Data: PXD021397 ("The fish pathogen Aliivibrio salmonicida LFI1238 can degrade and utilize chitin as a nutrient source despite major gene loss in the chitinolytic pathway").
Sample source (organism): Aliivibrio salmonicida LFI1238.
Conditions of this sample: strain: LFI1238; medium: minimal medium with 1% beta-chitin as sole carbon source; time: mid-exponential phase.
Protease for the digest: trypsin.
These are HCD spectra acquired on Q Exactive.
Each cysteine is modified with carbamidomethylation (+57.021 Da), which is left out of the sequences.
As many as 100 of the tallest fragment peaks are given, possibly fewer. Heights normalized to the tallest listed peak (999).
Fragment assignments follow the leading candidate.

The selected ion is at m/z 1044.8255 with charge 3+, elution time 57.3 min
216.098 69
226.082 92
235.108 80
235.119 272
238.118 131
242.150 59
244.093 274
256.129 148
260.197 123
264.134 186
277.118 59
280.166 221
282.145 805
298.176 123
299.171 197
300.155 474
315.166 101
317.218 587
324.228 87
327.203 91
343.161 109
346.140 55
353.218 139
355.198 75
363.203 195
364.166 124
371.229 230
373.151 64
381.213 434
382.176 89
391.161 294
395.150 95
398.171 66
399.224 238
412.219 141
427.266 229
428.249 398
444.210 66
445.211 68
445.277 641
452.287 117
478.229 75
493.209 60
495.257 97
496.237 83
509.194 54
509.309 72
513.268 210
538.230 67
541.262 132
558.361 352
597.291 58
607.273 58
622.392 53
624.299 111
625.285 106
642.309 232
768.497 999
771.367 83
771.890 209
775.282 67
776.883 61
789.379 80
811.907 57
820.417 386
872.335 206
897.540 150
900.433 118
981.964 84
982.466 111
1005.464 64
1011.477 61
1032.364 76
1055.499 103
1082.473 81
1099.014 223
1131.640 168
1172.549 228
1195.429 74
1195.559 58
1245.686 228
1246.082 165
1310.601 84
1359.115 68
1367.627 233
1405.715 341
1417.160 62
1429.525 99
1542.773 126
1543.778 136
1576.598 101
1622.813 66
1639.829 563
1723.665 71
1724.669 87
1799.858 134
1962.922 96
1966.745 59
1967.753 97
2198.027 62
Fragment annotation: 260.197 -> y2 | 317.218 -> y3 | 445.277 -> y4 | 558.361 -> y5 | 768.497 -> y7 | 897.540 -> y8 | 1131.640 -> y10 | 1245.686 -> y11 | 1405.715 -> y12 | 1542.773 -> y13 | 771.890 -> y13++ | 1639.829 -> y14 | 820.417 -> y14++ | 1799.858 -> y15 | 900.433 -> y15++ | 1962.922 -> y16 | 981.964 -> y16++ | 1055.499 -> y17++ | 1099.014 -> y18++ | 1172.549 -> y19++ | 1246.082 -> y20++ | 1310.601 -> y21++ | 1367.627 -> y22++ | 1417.160 -> y23++ | 300.155 -> b3 | 399.224 -> b4 | 513.268 -> b5 | 642.309 -> b6 | 789.379 -> b7 | 427.266 -> y4-H2O | 428.249 -> y4-NH3 | 1622.813 -> y14-NH3 | 811.907 -> y14-NH3++ | 1359.115 -> y22-NH3++ | 282.145 -> b3-H2O | 381.213 -> b4-H2O | 495.257 -> b5-H2O | 496.237 -> b5-NH3 | 624.299 -> b6-H2O | 625.285 -> b6-NH3 | 771.367 -> b7-H2O | 1005.464 -> b9-H2O | 371.229 -> a4 | 216.098 -> NE-CO internal | 226.082 -> NE-H2O internal | 235.108 -> FS internal | 235.119 -> PH internal | 242.150 -> IQ internal | 244.093 -> NE internal | 277.118 -> EF internal | 280.166 -> PTV-H2O internal | 298.176 -> PTV internal | 299.171 -> IQG internal | 315.166 -> TVN internal | 324.228 -> PLI internal | 343.161 -> VNE internal | 364.166 -> FFS-H2O internal | 373.151 -> NEF-H2O internal | 382.176 -> FFS internal | 391.161 -> NEF internal | 395.150 -> CPH internal | 398.171 -> SFY internal | 412.219 -> PTVN internal | 444.210 -> TVNE internal | 452.287 -> PLIQ internal | 509.194 -> PHCN internal | 509.309 -> PLIQG internal | 538.230 -> NEFF internal | 541.262 -> PTVNE internal | 622.392 -> PLIQGL internal | 982.466 -> y16++ isotope | 1543.778 -> y13 isotope
Match: TPTVNEFFSFYCPHCNSFEPLIQGLK
Estimated probability: 99%
Modified residues: only the fixed ones; Theoretical neutral mass: 3131.4521 Da; Precursor mass error: +0.8 ppm; Explained intensity: 84%; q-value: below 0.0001; From protein: Thiol:disulfide interchange protein (dsbA, B6ENZ4); Location: 46-71; Observed mass: 3131.455 Da; Order taken from the database: T1-T3, S17-F18, P20-L21, L25-K26